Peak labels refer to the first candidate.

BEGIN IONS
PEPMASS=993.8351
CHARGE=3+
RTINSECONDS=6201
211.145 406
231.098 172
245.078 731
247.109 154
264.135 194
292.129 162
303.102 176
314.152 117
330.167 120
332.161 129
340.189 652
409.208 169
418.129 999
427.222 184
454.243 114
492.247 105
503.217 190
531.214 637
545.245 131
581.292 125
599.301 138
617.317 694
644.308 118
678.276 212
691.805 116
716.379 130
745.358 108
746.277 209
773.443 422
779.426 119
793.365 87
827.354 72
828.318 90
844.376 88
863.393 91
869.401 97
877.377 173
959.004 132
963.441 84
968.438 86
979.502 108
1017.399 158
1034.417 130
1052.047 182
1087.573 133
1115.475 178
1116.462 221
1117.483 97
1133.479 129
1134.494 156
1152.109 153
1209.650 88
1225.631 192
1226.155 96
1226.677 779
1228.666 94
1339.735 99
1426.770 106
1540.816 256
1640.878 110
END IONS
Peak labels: b(2) (303.10), internal-VET (330.17), b(3) (418.13), a(4) (503.22), b(4) (531.21), b(5) (678.28), y(7) (773.44), b(7) (877.38), y(17)++ (959.00), y(19)++ (1052.05), y(20)++ (1087.57), y(11)-NH3 (1209.65), y(11) (1226.68), y(12) (1339.74), y(13) (1426.77), y(14) (1540.82)
Proposed peptides:
1. (ac)-MEDLFQASVNYVNSLPNNKPLSVETK (confidence 90%)
Monoisotopic mass: 2978.4695 Da; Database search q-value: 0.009; Source protein: Acyl-CoA-binding domain-containing protein 6 (PF3D7_1001200, Q8IK24); Organism: Plasmodium falciparum; Neutral mass: 2978.483 Da; Residues the ladder does not order: M1-E2, S8-V9, N10-V12, P16-K19, P20-K26

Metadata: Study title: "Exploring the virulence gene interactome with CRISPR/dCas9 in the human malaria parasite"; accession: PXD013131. Sample species: Plasmodium falciparum 3D7. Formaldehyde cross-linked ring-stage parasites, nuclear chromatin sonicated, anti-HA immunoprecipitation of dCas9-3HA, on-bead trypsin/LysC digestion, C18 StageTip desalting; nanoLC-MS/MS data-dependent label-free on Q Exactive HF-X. Conditions of this sample: strain: 3D7. The digest was prepared with trypsin. Setup: Q Exactive HF-X, HCD.